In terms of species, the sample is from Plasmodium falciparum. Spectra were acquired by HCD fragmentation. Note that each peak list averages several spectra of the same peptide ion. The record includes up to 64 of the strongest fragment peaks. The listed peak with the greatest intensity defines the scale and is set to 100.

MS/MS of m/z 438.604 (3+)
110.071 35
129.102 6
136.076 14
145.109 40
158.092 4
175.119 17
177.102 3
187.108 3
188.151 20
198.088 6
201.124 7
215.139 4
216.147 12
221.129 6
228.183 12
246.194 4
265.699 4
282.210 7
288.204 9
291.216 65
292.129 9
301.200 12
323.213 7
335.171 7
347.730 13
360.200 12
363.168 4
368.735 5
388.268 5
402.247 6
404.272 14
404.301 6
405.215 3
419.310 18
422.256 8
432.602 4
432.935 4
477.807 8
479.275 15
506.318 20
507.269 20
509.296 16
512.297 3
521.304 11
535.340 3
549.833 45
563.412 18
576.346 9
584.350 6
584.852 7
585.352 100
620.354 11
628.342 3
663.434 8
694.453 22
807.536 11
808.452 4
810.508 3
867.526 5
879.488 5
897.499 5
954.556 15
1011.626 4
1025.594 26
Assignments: {"tag ion": 145.109, "a1": 188.151, "b1": 216.147, "y2^2": 282.210, "y1": 291.216, "internal SGF": 292.129, "y3^2": 347.730, "b3": 360.200, "y4^2": 404.272, "internal SGFL": 405.215, "precursor-H2O^3": 432.602, "precursor-H2O^3 M+1": 432.935, "y5^2": 477.807, "a4": 479.275, "y6^2": 506.318, "b4": 507.269, "b7^2": 512.297, "y7^2": 549.833, "y2": 563.412, "b5": 620.354, "y3": 694.453, "y4": 807.536, "y6": 1011.626}
Call: [iTRAQ4plex]-ASGFLMK[iTRAQ4plex]K[iTRAQ4plex] (confidence 99%)
Elemental formula: C52[13C]9H104N13[15N]3O13S
Cleavages seen: 7 of 7
Organism: Plasmodium falciparum